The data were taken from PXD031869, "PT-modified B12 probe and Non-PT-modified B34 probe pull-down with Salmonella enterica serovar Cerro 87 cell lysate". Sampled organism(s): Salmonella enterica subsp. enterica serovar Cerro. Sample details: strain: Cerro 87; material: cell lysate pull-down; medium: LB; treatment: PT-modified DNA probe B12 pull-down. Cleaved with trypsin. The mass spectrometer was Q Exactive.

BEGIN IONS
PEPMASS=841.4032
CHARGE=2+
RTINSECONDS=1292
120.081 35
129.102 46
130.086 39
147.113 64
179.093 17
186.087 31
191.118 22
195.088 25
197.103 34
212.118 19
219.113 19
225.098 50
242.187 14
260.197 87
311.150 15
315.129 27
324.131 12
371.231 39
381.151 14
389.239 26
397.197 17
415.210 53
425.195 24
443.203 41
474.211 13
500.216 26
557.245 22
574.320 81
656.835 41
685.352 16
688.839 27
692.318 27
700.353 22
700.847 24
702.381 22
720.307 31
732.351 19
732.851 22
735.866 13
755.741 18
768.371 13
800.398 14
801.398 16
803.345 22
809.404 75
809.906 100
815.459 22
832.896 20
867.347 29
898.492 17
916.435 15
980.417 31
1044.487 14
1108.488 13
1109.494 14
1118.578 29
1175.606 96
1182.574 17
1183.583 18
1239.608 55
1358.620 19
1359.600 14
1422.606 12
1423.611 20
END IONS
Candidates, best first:
* FASHGGYM(ox)LQGQELK, almost certain, 99%
Theoretical neutral mass: 1680.7930 Da
Error: -0.7 ppm
Matched intensity: 86%
Assignments:
F immonium 120.08
y1-H2O 129.10
y1-NH3 130.09
y1 147.11
internal-QG 186.09
a2 191.12
internal-HG 195.09
internal-SH-CO 197.10
b2 219.11
internal-SH 225.10
y2-H2O 242.19
y2 260.20
internal-GQE 315.13
y3-H2O 371.23
y3 389.24
a4 415.21
b4-H2O 425.20
b4 443.20
b6 557.25
y5 574.32
y12-CH4SO^2+ 656.84
y6-NH3 685.35
y12^2+ 688.84
a7 692.32
y13-CH4SO^2+ 700.35
y6 702.38
b7 720.31
y13^2+ 732.35
y13^2+ M+1 732.85
b8-CH4SO 803.35
prec-CH4SO^2+ 809.40
prec-CH4SO^2+ M+1 809.91
y7 815.46
prec-NH3^2+ 832.90
b8 867.35
b9-CH4SO 916.44
b9 980.42
b10-CH4SO 1044.49
b10 1108.49
b10 M+1 1109.49
y10-CH4SO 1118.58
y11-CH4SO 1175.61
y10 1182.57
y10 M+1 1183.58
y11 1239.61
b13-CH4SO 1358.62
b13 1422.61
b13 M+1 1423.61